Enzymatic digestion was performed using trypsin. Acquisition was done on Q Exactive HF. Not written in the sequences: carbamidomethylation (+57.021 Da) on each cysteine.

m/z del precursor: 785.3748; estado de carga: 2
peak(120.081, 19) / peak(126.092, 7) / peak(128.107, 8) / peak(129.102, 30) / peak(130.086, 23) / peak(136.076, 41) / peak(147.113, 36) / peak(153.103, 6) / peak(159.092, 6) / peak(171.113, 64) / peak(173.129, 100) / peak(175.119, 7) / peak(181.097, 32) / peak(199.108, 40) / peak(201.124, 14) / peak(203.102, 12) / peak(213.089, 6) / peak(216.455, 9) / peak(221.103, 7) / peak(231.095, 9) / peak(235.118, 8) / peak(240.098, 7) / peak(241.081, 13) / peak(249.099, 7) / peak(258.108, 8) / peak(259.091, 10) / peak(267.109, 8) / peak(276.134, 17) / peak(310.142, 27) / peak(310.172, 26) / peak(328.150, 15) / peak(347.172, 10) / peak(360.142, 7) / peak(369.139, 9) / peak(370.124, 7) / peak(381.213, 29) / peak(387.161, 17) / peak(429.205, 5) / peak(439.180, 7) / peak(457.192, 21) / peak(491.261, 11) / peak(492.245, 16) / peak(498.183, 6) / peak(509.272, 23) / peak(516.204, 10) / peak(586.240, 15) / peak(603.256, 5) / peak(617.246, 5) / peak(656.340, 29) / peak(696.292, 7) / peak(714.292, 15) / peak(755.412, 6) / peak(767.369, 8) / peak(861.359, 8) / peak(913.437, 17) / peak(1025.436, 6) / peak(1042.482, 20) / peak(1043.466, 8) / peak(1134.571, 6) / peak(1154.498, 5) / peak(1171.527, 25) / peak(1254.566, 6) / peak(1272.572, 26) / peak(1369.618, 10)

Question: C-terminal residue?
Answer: K (lysine).

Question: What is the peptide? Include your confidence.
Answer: {"SLPTEEEQFQAYK": "99%"}

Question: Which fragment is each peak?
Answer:
imm F: 120.081
y1-18: 129.102
y1-17: 130.086
imm Y: 136.076
y1: 147.113
int PT-28: 171.113
a2: 173.129
int PT-18: 181.097
int PT: 199.108
b2: 201.124
int TE-28: 203.102
int TE-18: 213.089
int TE: 231.095
int EQ-18: 240.098
int EE-18: 241.081
int EQ: 258.108
int EE: 259.091
int QF: 276.134
y2: 310.172
int PTE: 328.150
int FQA: 347.172
int TEE: 360.142
y3: 381.213
int PTEE: 457.192
y4-18: 491.261
y4-17: 492.245
y4: 509.272
y5: 656.340
int PTEEEQ: 714.292
y6-17: 767.369
y7: 913.437
y8: 1042.482
b9-18: 1043.466
y9-17: 1154.498
y9: 1171.527
y10-18: 1254.566
y10: 1272.572
y11: 1369.618